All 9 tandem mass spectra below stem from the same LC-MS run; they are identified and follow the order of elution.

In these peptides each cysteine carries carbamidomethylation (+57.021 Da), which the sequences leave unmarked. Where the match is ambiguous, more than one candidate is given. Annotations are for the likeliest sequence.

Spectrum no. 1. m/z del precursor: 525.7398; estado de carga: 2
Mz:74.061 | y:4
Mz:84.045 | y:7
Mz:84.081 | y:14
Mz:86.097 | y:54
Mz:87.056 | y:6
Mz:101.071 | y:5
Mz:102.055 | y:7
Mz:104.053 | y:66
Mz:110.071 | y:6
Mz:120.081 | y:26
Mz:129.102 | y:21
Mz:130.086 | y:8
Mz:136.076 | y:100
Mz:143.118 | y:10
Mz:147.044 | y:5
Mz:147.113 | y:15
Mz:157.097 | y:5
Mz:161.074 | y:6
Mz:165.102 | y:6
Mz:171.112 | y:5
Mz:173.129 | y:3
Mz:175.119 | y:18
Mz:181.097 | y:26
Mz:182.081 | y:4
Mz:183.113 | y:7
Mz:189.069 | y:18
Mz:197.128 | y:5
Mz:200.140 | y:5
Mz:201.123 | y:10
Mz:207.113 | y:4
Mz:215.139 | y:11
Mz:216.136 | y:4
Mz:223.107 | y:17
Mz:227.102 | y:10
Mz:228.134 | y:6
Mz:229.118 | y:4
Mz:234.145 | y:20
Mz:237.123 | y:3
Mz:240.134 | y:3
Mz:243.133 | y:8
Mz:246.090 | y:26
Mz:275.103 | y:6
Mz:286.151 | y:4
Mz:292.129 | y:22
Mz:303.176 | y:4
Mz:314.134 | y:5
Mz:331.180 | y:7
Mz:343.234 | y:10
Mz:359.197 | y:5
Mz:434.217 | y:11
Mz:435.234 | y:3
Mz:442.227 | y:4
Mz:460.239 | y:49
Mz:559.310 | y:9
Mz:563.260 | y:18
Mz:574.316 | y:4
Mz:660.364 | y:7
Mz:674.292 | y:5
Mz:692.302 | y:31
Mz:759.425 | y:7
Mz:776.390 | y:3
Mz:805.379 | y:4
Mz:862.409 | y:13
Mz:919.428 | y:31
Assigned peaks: 104.05 [Imm-M], 86.10 [Imm-L/I], 919.43 [y8], 692.30 [y5], 246.09 [b3], 175.12 [y1], 189.07 [b2], 563.26 [y4], 862.41 [y7], 434.22 [y3], 84.05 [Imm-E-H2O], 102.06 [Imm-E], 228.13 [int(GGL)], 161.07 [a2], 674.29 [y5-H2O], 101.07 [Imm-Q], 286.15 [y2-NH3], 805.38 [y6], 303.18 [y2]
First choice: MGGLEEMQR (0.99)
Modifications: none | Bond coverage: 8 of 8

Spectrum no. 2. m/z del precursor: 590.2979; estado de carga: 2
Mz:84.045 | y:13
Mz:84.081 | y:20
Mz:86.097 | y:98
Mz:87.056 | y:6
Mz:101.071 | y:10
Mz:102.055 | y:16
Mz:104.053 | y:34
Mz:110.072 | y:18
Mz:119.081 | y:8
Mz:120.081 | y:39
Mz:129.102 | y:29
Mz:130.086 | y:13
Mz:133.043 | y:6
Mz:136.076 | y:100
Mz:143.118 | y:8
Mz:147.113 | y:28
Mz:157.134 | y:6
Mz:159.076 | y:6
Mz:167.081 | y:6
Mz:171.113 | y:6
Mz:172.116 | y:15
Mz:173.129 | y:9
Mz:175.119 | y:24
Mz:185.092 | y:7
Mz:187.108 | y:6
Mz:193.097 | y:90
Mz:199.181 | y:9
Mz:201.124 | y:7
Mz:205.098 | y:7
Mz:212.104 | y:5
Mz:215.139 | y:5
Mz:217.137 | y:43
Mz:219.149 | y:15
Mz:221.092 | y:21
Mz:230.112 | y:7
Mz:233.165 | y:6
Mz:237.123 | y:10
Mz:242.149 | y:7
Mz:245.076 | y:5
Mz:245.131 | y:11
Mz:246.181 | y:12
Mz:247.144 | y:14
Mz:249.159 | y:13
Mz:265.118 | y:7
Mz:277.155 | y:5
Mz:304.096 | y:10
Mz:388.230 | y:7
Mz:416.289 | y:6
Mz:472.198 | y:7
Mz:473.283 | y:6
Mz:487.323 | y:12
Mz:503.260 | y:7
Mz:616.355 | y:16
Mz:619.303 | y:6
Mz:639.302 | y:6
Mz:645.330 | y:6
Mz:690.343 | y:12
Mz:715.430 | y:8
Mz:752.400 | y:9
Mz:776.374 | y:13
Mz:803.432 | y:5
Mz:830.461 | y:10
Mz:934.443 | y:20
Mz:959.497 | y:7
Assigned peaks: 136.08 [Imm-Y], 86.10 [Imm-L/I], 193.10 [a2], 129.10 [y1-H2O], 147.11 [y1], 221.09 [b2], 84.08 [Imm-K-NH3], 102.06 [Imm-E], 130.09 [y1-NH3], 84.05 [Imm-E-H2O], 487.32 [y5], 246.18 [y2], 830.46 [y8], 715.43 [y7], 143.12 [int(GI-CO)], 959.50 [y9], 242.15 [int(AGI)], 416.29 [y4], 171.11 [int(GI)], 245.08 [int(ED)]
First choice: GYEDVEAGIVK (0.99)
Modifications: none | Bond coverage: 7 of 10

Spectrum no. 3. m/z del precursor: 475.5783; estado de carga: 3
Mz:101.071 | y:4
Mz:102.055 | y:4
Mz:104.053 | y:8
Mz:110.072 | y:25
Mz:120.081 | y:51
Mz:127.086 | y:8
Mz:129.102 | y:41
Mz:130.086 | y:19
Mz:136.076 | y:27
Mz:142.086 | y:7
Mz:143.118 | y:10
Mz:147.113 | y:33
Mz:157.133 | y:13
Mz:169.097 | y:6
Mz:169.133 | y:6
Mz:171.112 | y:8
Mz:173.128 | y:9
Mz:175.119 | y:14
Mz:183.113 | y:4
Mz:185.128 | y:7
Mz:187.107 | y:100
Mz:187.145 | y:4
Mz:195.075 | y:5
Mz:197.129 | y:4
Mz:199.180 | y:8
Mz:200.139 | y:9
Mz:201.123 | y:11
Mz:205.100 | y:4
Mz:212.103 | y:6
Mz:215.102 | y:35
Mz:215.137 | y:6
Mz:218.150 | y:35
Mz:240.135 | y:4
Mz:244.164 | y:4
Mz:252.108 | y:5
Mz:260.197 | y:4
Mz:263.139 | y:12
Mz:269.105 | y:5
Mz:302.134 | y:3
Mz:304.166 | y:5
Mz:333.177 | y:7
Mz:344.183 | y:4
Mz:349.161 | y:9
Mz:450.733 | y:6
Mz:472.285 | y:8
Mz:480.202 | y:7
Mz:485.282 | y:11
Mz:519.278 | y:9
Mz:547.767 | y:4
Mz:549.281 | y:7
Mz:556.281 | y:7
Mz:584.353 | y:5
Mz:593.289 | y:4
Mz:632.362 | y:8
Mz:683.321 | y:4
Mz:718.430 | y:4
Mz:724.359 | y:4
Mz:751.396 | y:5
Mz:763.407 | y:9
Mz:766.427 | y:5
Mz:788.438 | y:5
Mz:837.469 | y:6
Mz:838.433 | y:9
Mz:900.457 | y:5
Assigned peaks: 187.11 [a2], 129.10 [y1-H2O], 218.15 [y2], 215.10 [b2], 147.11 [y1], 110.07 [Imm-H], 130.09 [y1-NH3], 201.12 [y2-NH3], 349.16 [int(PNH)], 763.41 [y7], 519.28 [y5], 200.14 [y2-H2O], 632.36 [y6], 104.05 [Imm-M], 556.28 [y10²⁺], 480.20 [int(PNHM)], 333.18 [y3], 212.10 [int(PN)], 450.73 [y8²⁺], 169.13 [int(VP-CO)], 252.11 [int(NH)], 900.46 [y8], 269.11 [int(HM)], 197.13 [int(VP)], 593.29 [int(PNHMI)], 547.77 [y10-NH3²⁺], 302.13 [int(SVD)]
First choice: DVVPNHMISVDAK (0.99)
Modifications: none | Bond coverage: 9 of 12

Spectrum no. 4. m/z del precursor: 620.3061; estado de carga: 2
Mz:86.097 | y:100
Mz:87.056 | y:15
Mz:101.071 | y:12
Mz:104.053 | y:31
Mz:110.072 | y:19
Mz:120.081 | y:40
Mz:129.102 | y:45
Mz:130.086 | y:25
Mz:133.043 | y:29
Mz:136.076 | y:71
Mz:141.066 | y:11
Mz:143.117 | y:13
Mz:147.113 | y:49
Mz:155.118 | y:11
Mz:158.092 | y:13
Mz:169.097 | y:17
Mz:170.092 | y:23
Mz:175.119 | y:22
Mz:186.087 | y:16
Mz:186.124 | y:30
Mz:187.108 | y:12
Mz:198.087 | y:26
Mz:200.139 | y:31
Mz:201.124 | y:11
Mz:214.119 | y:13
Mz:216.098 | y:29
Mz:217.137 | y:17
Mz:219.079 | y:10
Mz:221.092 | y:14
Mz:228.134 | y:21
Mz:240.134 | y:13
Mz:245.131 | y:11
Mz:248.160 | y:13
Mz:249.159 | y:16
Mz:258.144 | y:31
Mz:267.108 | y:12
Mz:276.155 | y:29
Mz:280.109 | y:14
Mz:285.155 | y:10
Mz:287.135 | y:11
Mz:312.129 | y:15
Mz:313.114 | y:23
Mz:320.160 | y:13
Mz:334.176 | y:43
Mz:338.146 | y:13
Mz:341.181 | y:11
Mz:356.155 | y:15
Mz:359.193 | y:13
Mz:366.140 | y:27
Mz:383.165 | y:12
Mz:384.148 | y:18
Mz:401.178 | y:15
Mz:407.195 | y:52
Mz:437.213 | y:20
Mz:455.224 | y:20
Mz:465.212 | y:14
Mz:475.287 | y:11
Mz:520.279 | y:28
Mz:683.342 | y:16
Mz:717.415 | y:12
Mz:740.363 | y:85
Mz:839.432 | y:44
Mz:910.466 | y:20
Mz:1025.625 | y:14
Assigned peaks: 86.10 [Imm-L/I], 740.36 [y6], 136.08 [Imm-Y], 407.20 [y3], 147.11 [y1], 129.10 [y1-H2O], 839.43 [y7], 334.18 [int(GYL)], 104.05 [Imm-M], 258.14 [y2-H2O], 216.10 [b3], 276.16 [y2], 520.28 [y4], 198.09 [b3-H2O], 130.09 [y1-NH3], 313.11 [b4-NH3], 228.13 [int(AVG)], 910.47 [y8], 384.15 [b5-NH3], 217.14 [int(LM-CO)], 186.09 [int(NA)], 683.34 [y5], 87.06 [a2], 401.18 [b5], 312.13 [b4-H2O], 221.09 [int(GY)], 465.21 [int(GYLM)], 320.16 [int(VGY)], 158.09 [int(NA-CO)], 383.17 [b5-H2O], 245.13 [int(LM)], 287.14 [int(TNA)], 285.16 [int(NAV)]
First choice: GGTNAVGYLMEK (0.99)
Modifications: none | Bond coverage: 9 of 11

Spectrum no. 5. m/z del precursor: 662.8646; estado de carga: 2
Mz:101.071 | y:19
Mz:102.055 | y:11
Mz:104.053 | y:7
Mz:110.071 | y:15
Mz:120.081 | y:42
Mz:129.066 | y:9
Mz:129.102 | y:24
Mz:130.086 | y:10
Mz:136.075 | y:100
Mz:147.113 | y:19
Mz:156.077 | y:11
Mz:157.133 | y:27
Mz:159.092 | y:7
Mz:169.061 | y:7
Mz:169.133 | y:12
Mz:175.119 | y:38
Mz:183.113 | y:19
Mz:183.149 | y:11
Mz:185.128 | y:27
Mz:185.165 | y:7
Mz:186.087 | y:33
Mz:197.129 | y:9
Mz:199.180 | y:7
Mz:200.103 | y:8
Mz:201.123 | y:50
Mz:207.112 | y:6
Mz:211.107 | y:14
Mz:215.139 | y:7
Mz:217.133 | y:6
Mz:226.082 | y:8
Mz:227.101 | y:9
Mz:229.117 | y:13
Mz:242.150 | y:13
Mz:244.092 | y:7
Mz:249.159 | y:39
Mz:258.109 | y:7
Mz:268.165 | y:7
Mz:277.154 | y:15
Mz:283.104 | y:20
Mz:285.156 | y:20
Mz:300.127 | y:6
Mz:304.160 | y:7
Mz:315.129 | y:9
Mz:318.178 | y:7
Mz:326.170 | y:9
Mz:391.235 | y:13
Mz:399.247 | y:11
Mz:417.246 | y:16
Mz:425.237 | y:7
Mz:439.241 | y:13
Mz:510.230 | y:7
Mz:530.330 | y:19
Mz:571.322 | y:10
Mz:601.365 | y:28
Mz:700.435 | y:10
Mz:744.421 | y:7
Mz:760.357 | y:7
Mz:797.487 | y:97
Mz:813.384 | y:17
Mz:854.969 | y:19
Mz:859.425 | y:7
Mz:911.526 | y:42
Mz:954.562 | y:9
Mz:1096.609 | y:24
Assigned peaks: 797.49 [y7], 201.12 [a2], 911.53 [y8], 175.12 [y1], 601.37 [y5], 1096.61 [y10], 285.16 [int(VGQ)], 101.07 [Imm-Q], 530.33 [y4], 417.25 [y3], 211.11 [b2-H2O], 229.12 [b2], 399.25 [y7²⁺], 102.06 [a1], 700.44 [y6], 304.16 [y2], 268.17 [int(PVA)], 510.23 [b5-H2O], 300.13 [int(GQN)]
First choice: EVGQNPVALLER (0.99)
Modifications: none | Bond coverage: 9 of 11

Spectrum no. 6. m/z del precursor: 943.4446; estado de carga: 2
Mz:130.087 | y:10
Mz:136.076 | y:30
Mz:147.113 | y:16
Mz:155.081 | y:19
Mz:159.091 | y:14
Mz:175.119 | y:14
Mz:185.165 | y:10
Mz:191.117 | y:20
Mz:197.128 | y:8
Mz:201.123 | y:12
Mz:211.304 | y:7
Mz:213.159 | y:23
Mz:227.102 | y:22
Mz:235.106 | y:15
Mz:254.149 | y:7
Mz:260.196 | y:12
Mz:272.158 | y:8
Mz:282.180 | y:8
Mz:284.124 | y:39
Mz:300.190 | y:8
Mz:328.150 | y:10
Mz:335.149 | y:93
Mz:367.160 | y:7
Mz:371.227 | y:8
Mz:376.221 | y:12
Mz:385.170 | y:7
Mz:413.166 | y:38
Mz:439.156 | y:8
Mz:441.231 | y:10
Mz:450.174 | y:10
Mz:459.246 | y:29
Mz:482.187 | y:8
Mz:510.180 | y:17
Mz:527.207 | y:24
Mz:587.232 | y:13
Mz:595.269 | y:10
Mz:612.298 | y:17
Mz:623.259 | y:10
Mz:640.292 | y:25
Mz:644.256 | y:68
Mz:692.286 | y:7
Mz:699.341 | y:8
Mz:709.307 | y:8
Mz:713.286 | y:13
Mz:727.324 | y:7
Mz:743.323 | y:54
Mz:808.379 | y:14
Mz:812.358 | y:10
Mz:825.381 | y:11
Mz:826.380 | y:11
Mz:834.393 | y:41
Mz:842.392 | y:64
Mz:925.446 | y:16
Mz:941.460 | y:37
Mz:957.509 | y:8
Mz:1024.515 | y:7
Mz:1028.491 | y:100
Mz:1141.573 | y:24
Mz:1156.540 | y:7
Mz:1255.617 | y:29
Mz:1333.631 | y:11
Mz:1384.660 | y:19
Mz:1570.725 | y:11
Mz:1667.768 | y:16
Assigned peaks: 1028.49 [y9], 335.15 [y2], 644.26 [y5], 842.39 [y7], 743.32 [y6], 834.39 [y15²⁺], 284.12 [int(PGE)], 413.17 [int(PGEE)], 941.46 [y8], 1255.62 [y11], 640.29 [int(PGEENL)], 1141.57 [y10], 527.21 [int(PGEEN)], 191.12 [a2], 1384.66 [y12], 155.08 [int(PG)], 1667.77 [y15], 175.12 [y1], 587.23 [y4], 201.12 [int(LS)], 1570.73 [y14], 450.17 [y3], 282.18 [int(LSV-H2O)], 300.19 [int(LSV)]
First choice: AFPGEENLSVVVGHDCR (0.99)
Modifications: only the fixed ones | Bond coverage: 14 of 16

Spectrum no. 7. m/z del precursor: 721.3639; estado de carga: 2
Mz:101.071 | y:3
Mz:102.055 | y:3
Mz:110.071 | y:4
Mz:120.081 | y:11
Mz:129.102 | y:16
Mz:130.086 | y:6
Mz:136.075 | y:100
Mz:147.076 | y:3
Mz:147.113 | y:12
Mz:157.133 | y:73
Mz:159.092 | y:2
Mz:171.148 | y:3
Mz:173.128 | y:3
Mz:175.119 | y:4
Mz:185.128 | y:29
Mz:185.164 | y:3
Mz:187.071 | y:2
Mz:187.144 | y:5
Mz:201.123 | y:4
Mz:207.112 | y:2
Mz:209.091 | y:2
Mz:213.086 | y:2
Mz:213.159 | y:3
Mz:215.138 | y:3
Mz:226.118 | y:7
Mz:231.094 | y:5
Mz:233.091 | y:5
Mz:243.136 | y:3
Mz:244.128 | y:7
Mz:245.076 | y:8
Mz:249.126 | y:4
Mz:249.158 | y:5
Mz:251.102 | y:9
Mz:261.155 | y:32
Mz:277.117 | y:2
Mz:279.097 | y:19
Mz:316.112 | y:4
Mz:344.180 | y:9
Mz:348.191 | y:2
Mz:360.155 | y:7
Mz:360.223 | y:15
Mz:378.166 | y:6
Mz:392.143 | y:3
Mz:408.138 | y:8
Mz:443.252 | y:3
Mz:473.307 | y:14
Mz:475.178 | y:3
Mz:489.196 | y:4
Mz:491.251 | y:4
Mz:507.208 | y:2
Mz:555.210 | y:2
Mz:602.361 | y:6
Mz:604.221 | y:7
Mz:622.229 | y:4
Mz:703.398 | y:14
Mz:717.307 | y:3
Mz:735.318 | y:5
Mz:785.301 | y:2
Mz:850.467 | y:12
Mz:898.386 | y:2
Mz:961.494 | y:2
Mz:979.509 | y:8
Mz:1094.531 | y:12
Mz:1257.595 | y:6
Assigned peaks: 136.08 [Imm-Y], 157.13 [a2], 261.16 [y2], 185.13 [b2], 279.10 [int(YD)], 129.10 [y1-H2O], 360.22 [y3], 473.31 [y4], 703.40 [y6], 850.47 [y7], 1094.53 [y9], 147.11 [y1], 120.08 [Imm-F], 251.10 [int(YD-CO)], 344.18 [int(TEL)], 245.08 [int(DE)], 979.51 [y8], 408.14 [int(YDE)], 244.13 [y2-NH3], 360.16 [int(EFT-H2O)], 1257.60 [y10], 130.09 [y1-NH3], 378.17 [int(EFT)], 491.25 [int(FTEL)], 102.06 [Imm-E], 185.16 [int(LV-CO)], 443.25 [int(TELV)], 392.14 [int(DEF)], 213.16 [int(LV)], 507.21 [int(EFTE)], 961.49 [y8-H2O], 277.12 [int(EF)], 555.21 [int(YDEF)], 348.19 [b3]
First choice: ALYDEFTELVNK (0.99)
Modifications: none | Bond coverage: 9 of 11

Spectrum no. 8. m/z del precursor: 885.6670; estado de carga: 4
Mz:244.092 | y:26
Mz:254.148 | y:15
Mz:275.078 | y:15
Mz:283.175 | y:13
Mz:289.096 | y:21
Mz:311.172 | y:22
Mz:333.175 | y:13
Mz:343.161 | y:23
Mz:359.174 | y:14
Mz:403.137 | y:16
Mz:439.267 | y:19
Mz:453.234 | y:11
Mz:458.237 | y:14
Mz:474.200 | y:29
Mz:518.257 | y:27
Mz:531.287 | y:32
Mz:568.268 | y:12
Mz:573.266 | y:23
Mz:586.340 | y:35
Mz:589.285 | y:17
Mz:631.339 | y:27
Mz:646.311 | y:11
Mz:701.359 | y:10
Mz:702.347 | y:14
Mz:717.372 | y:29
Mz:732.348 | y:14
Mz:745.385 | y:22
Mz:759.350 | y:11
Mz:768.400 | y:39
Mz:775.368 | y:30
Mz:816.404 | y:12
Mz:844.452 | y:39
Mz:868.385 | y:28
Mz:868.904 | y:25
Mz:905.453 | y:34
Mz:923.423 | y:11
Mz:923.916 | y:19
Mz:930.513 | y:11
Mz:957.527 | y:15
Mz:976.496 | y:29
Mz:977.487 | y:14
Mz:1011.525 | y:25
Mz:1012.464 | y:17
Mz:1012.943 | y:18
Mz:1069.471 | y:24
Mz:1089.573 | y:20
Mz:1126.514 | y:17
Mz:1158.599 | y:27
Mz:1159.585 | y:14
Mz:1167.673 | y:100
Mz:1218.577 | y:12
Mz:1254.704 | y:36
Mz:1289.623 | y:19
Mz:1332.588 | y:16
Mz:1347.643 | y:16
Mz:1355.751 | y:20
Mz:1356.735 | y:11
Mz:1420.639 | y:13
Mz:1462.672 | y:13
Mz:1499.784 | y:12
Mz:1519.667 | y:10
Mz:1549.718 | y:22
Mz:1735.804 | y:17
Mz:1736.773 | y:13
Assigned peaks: 768.40 [y7], 905.45 [y8], 775.37 [y14²⁺], 976.50 [y9], 474.20 [b4], 1158.60 [b11], 518.26 [y5], 631.34 [y6], 1011.53 [b10], 1069.47 [y18²⁺], 343.16 [int(VQD)], 573.27 [b5], 311.17 [int(PGGV)], 1549.72 [y14], 1089.57 [y10], 923.92 [y16-NH3²⁺], 1289.62 [b12], 1012.46 [y17²⁺], 1735.80 [y15], 403.14 [int(NCQ)], 1347.64 [y12], 359.17 [b3], 458.24 [int(PGGVF)], 283.18 [int(KPG)], 333.18 [y3], 1462.67 [y13], 923.42 [y16-H2O²⁺], 453.23 [y8²⁺], 701.36 [b6]
First choice: MVQDVKPGGVFMINCQWSDEELAHHLNADAK (0.99)
Modifications: only the fixed ones | Bond coverage: 20 of 30

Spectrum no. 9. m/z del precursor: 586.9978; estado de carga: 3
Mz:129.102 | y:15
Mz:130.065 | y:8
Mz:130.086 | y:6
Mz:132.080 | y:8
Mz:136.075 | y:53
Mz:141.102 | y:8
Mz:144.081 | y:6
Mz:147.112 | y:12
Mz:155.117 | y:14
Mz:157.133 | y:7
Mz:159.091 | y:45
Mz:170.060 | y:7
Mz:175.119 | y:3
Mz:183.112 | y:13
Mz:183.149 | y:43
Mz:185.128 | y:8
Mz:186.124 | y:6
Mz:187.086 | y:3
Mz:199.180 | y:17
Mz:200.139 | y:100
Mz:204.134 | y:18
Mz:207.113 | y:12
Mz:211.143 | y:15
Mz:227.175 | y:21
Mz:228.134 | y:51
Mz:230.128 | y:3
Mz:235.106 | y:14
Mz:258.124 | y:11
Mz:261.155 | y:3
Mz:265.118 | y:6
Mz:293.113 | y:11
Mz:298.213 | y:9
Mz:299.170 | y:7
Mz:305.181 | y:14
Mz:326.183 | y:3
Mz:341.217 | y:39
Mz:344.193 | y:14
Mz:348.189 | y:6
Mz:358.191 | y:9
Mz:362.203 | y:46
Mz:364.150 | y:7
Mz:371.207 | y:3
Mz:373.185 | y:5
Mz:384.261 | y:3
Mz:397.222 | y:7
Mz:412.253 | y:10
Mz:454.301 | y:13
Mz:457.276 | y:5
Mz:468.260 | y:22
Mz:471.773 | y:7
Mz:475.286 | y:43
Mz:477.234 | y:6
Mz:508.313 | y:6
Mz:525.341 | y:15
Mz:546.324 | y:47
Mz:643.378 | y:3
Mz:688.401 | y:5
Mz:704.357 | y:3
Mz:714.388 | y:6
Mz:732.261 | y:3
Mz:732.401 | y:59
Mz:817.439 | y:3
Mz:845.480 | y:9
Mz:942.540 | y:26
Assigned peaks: 200.14 [a2], 732.40 [y7], 136.08 [Imm-Y], 228.13 [b2], 546.32 [y6], 362.20 [y4], 159.09 [Imm-W], 183.15 [int(PI-CO)], 475.29 [y5], 341.22 [b3], 942.54 [y9], 468.26 [int(PIWA)], 227.18 [int(II)], 204.13 [y2], 199.18 [int(II-CO)], 525.34 [b5], 129.10 [y1-H2O], 211.14 [int(PI)], 235.11 [int(AY)], 305.18 [y3], 344.19 [y4-H2O], 454.30 [b4], 207.11 [int(AY-CO)], 147.11 [y1], 258.12 [int(WA)], 293.11 [int(YE)], 845.48 [y8], 298.21 [int(ILA)], 358.19 [y7-NH3²⁺], 185.13 [int(LA)], 471.77 [y9²⁺], 397.22 [int(PIW)], 157.13 [int(LA-CO)], 364.15 [int(AYE)], 186.12 [y2-H2O], 130.09 [y1-NH3], 714.39 [y7-H2O], 477.23 [int(LAYE)], 348.19 [int(LAY)], 265.12 [int(YE-CO)], 508.31 [b5-NH3], 457.28 [y5-H2O], 688.40 [b6], 371.21 [int(IWA)], 230.13 [int(WA-CO)], 817.44 [b7]
First choice: NIILAYEPIWAIGTGK (0.99)
Modifications: none | Bond coverage: 14 of 15

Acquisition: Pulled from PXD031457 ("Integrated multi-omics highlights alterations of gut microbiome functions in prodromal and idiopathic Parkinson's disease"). Experimental condition: organism: human gut metagenome; material: feces. The proteins had been digested by trypsin. The spectra were recorded on Q Exactive HF.